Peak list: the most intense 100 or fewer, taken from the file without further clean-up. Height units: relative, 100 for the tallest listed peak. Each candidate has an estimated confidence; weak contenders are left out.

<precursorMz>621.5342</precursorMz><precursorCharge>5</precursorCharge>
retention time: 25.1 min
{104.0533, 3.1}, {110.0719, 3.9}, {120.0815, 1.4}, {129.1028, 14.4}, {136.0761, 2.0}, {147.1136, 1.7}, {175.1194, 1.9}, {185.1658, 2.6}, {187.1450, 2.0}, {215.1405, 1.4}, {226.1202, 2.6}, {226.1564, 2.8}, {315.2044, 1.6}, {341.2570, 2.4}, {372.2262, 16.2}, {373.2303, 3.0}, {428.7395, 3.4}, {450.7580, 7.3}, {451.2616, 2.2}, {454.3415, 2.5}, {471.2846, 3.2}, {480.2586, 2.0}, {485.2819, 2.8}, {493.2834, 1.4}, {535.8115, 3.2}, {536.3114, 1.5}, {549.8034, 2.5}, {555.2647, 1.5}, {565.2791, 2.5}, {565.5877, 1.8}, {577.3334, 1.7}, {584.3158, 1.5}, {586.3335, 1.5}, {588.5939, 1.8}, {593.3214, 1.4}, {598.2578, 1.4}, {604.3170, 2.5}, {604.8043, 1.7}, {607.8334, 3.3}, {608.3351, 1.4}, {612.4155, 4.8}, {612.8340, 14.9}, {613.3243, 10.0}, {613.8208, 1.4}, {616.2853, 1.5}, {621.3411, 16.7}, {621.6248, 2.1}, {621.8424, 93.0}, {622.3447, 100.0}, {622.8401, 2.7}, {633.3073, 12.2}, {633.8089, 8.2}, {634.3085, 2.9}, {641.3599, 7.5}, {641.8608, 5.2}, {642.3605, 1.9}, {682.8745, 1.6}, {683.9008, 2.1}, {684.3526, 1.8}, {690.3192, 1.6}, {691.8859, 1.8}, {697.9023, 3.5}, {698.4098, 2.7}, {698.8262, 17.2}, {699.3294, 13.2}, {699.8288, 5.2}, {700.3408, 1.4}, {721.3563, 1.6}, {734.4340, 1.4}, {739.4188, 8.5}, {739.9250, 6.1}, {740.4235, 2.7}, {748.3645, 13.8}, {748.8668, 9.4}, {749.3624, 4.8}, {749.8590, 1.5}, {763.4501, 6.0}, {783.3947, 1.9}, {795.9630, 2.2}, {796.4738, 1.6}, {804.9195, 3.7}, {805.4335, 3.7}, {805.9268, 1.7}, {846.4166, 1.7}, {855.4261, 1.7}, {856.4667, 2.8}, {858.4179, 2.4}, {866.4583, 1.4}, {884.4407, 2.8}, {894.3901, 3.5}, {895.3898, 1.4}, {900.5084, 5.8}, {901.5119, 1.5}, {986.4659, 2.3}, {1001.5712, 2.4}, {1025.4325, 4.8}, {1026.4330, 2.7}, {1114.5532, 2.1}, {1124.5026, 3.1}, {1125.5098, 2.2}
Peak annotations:
* 104.0533 = imm(M)
* 110.0719 = imm(H)
* 129.1028 = y1-H2O
* 136.0761 = imm(Y)
* 147.1136 = y1
* 341.2570 = b3
* 372.2262 = y3
* 373.2303 = y3 isotope
* 454.3415 = b4
* 555.2647 = y9++
* 604.8043 = y10++
* 612.4155 = b6
* 633.3073 = y11++
* 633.8089 = y11++ isotope
* 634.3085 = y11++ 2nd isotope
* 641.3599 = b12++
* 641.8608 = b12++ isotope
* 642.3605 = b12++ 2nd isotope
* 690.3192 = y12-NH3++
* 697.9023 = b13++
* 698.4098 = b13++ isotope
* 698.8262 = y12++
* 699.3294 = y12++ isotope
* 699.8288 = y12++ 2nd isotope
* 721.3563 = y6
* 739.4188 = b14-H2O++
* 739.9250 = b14-H2O++ isotope
* 740.4235 = b14-H2O++ 2nd isotope
* 748.3645 = y13++
* 748.8668 = y13++ isotope
* 749.3624 = y13++ 2nd isotope
* 749.8590 = y13++ 3rd isotope
* 795.9630 = b15-H2O++
* 846.4166 = y15-H2O++
* 855.4261 = y15++
* 858.4179 = y7
Plausible peptides: {"KVIISAPAKEEDITIVMGVNHHAYDPQK": 0.99}
Formula: C138H223N37O42S
Theoretical neutral mass: 3102.6172 Da
Precursor error: +5.6 ppm
Share of listed intensity explained: 34%
Backbone bonds with an ion: 14 of 27
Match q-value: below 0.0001
Taxon: Nitratidesulfovibrio vulgaris
Observed mass: 3102.635 Da
Order not shown by the fragments: K1-I3, S5-A6, P7-D12, T14-I15, N20-H21, A23-D25, P26-Q27

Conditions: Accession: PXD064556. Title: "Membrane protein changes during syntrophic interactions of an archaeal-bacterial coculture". Organisms in this study: Nitratidesulfovibrio vulgaris str. Hildenborough and Methanococcus maripaludis S2. Experimental condition: material: whole cells; medium: CCMA medium, anaerobic, 37 °C; time: stationary phase. The proteins had been digested by trypsin. Acquisition details: instrument Orbitrap Exploris 480, fragmentation HCD.